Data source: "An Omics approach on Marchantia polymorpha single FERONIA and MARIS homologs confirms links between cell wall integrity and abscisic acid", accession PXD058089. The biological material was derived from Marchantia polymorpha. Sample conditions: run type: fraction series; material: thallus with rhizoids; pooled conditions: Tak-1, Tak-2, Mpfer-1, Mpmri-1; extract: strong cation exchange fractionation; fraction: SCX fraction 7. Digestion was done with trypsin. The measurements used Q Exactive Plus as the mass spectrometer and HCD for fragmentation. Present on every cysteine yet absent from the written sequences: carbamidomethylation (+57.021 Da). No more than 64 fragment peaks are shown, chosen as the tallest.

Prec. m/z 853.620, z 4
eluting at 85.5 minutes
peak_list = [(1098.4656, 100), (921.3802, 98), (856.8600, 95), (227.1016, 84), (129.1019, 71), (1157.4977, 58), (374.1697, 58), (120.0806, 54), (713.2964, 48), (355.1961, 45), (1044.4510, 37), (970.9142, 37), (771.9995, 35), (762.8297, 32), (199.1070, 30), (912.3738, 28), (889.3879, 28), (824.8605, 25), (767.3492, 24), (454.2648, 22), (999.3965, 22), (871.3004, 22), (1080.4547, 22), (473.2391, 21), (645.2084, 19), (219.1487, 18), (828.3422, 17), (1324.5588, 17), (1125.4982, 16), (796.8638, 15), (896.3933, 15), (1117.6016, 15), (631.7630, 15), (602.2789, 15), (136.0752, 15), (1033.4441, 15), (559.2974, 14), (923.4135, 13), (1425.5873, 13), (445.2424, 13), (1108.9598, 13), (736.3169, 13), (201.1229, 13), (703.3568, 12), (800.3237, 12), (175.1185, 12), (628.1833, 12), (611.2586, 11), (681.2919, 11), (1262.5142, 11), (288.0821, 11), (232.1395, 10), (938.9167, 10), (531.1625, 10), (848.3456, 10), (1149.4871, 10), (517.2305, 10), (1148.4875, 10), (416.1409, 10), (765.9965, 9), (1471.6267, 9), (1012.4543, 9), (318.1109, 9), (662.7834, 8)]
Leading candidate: DGDQDNPEKVPEFVEGMVYNDHEGVM[Oxidation]MTGR
Confidence: low, 55%
Next best: DGDQDNPEKVPEFVEGMVYNDHEGVMM[Oxidation]TGR [low, 45%]
Protein: Delta(24)-sterol reductase (AXG93_3544s1030, A0A176VRE0); Location: 261-290; Protein's organism: Marchantia polymorpha; Neutral mass: 3410.451 Da
Peak labels (top candidate): 1098.4656 = b10 | 921.3802 = y16++ | 856.8600 = y15++ | 227.1016 = internal PE | 1157.4977 = y20++ | 374.1697 = internal PEF | 120.0806 = imm(F) | 713.2964 = y12++ | 355.1961 = internal PEK | 1044.4510 = y18++ | 970.9142 = y17++ | 771.9995 = y20+++ | 762.8297 = y13++ | 199.1070 = internal PE-CO | 912.3738 = y16-H2O++ | 824.8605 = y29++++ | 767.3492 = y7 | 454.2648 = internal PEKV | 999.3965 = b9 | 871.3004 = b8 | 473.2391 = internal VPEF | 645.2084 = b6 | 828.3422 = y14++ | 1324.5588 = b12 | 1125.4982 = y20-CH4SO++ | 896.3933 = y8 | 631.7630 = y11++ | 602.2789 = internal PEFVE | 136.0752 = imm(Y) | 1033.4441 = y9 | 1425.5873 = y12 | 1108.9598 = y19++ | 736.3169 = b13++ | 703.3568 = y7-CH4SO | 175.1185 = y1 | 628.1833 = b6-NH3 | 611.2586 = y5 | 681.2919 = y12-CH4SO++ | 1262.5142 = y11 | 288.0821 = b3 | 232.1395 = y2 | 938.9167 = y17-CH4SO++ | 531.1625 = b5 | 848.3456 = y15-NH3++ | 1149.4871 = y10 isotope | 517.2305 = y9++ | 1148.4875 = y10 | 416.1409 = b4 | 1471.6267 = b13 | 1012.4543 = y18-CH4SO++ | 318.1109 = internal EGM | 662.7834 = b12++